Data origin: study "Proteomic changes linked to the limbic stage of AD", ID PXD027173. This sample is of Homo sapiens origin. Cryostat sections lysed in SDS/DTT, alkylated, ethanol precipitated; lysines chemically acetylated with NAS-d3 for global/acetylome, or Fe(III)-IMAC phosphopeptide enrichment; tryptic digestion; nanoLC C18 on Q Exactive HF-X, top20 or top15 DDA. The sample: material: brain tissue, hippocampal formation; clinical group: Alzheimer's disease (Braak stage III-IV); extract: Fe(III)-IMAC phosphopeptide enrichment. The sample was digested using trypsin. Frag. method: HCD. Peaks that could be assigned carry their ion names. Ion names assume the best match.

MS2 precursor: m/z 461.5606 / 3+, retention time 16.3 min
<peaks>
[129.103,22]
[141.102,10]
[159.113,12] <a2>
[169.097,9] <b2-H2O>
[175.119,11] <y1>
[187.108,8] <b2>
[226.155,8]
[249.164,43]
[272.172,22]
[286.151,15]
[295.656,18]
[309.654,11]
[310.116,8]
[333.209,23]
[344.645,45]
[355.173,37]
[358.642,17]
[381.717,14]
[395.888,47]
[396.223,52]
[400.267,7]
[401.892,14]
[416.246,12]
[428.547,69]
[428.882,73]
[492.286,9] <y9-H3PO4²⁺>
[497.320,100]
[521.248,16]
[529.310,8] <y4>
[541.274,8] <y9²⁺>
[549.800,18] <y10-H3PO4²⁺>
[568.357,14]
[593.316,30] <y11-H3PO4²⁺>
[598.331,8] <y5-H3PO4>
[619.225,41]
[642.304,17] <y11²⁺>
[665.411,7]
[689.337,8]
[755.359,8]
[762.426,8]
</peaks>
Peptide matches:
1. VSDGVTKS[Phospho]PEKR, probability 0.90
2. VSDGVT[Phospho]KSPEKR, probability 0.05
Too few site-determining ions to place the modification firmly.
PTMs: phosphorylation on S8 | Molecular formula: C54H96N17O23P | Monoisotopic mass: 1381.6603 Da | Mass error: -0.2 ppm | Intensity explained: 15%